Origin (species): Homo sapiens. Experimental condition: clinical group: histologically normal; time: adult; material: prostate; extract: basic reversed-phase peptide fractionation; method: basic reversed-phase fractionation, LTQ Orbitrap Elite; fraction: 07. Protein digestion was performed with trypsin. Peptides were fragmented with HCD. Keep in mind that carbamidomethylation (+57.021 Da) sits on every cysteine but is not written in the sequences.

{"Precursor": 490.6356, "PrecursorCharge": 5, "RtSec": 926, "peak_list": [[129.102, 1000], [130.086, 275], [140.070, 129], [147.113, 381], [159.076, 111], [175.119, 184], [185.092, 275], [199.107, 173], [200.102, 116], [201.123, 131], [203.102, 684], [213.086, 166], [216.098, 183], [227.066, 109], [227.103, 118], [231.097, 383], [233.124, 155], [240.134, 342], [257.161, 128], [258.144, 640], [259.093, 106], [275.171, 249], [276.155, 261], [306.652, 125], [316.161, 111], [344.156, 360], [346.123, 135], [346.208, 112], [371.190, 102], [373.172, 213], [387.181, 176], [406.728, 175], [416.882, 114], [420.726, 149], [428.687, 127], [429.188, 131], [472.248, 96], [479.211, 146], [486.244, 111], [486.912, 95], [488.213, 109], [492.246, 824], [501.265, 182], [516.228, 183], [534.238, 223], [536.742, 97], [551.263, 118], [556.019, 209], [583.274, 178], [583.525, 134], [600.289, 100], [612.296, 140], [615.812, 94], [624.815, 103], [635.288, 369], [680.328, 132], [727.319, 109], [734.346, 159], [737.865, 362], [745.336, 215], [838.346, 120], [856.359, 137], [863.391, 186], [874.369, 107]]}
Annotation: 147.113 y1, 276.155 y2, 203.102 y3(2+), 534.238 y4, 635.288 y5, 734.346 y6, 863.391 y7, 624.815 y10(2+), 416.882 y10(3+), 737.865 y12(2+), 492.246 y12(3+), 231.097 b2, 346.123 b3, 488.213 b8(2+), 536.742 b9(2+), 129.102 y1-18, 130.086 y1-17, 258.144 y2-18, 387.181 y3-18, 516.228 y4-18, 615.812 y10-18(2+), 680.328 y11-18(2+), 213.086 b2-18, 479.211 b8-18(2+), 199.107 internal PE-28, 201.123 internal VT, 227.103 internal PE, 259.093 internal EE, 373.172 internal DEK, 501.265 internal KEKD
Peptide matches:
1. TEDEKEKDPEEKKEVTEEEK | 0.99
Modified residues: none | Matched intensity: 61% | Bonds covered: 12 of 19 | From protein: Histone deacetylase 1 (HDAC1, Q13547) | Organism: Homo sapiens | Measured neutral mass: 2448.142 Da | Stretches of unproven order: T1-E2, E4-D8, E11-K13